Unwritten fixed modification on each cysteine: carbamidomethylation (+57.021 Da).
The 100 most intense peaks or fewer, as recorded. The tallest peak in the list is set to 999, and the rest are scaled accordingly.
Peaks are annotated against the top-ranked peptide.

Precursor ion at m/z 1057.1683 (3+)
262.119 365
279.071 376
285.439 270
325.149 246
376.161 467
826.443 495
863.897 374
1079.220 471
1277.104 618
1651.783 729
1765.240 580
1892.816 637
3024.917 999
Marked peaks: 1651.783 y13+ | 376.161 b3+ | 262.119 b2+
Best candidate: FNNLEPGEYELLVNSYDFGFEQNRFK - low, 60% or anything else - low, 40%
Precursor neutral mass: 3168.483 Da

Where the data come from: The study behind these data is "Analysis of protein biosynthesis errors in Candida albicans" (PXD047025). The sample was sourced from Candida albicans. The study develops mass spectrometry and bioinformatics pipelines to detect low-level amino acid misincorporation across the Candida albicans proteome. It compares a wild-type strain with an engineered strain that misincorporates leucine at high levels at CUG codons. Each lysate was split into 8 gel fractions, and the fractions were reinjected using exclusion lists. Conditions of this sample: strain: T0; genotype: wild type; material: cells; medium: YPD; time: exponential phase (OD 1.0-1.5). Protease used: trypsin. The mass spectrometer was Q Exactive.